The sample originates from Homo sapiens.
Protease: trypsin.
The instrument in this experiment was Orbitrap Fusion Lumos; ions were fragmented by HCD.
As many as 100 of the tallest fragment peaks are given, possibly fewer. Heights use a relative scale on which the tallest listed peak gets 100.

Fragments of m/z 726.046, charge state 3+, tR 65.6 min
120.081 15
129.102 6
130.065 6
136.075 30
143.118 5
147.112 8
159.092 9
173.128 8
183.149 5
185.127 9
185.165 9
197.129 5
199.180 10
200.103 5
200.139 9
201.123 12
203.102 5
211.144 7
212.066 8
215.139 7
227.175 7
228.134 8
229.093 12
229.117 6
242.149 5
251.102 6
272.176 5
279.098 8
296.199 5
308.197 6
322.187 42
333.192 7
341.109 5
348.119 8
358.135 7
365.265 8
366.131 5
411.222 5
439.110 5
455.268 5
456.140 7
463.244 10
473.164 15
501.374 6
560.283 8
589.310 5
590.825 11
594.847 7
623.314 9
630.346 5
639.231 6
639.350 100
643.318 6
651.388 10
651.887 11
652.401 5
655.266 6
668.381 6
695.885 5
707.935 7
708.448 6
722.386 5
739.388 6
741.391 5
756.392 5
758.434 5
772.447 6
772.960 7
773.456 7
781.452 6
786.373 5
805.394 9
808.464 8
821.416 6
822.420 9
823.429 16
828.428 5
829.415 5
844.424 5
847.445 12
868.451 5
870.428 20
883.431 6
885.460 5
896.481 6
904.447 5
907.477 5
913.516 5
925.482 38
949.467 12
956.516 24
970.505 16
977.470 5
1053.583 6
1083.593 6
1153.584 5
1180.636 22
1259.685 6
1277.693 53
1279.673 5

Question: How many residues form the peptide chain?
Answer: Its length is 19 residues.

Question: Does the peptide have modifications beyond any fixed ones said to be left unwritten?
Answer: Yes. Modification(s): a heavy SILAC label on R19.

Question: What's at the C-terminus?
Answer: That is arginine (R).

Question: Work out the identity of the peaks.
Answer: y1 = 185.127 | y2 = 322.187 | y5 = 623.314 | y6 = 722.386 | y7 = 823.429 | y8 = 970.505 | y9 = 1083.593 | y10 = 1180.636 | y10^2+ = 590.825 | y11 = 1277.693 | y11^2+ = 639.350 | y12^2+ = 695.885 | b2 = 229.093 | b3 = 358.135 | b4 = 473.164 | b7 = 786.373 | y11-18 = 1259.685 | y11-18^2+ = 630.346 | b2-17 = 212.066 | b3-17 = 341.109 | b4-17 = 456.140 | b6-18 = 655.266 | IPP internal = 308.197 | PPLF internal = 455.268 | immonium F = 120.081

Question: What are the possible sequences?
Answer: NNEDISIIPPLFTVSVDHR(+10.01)
Certainty: 0.99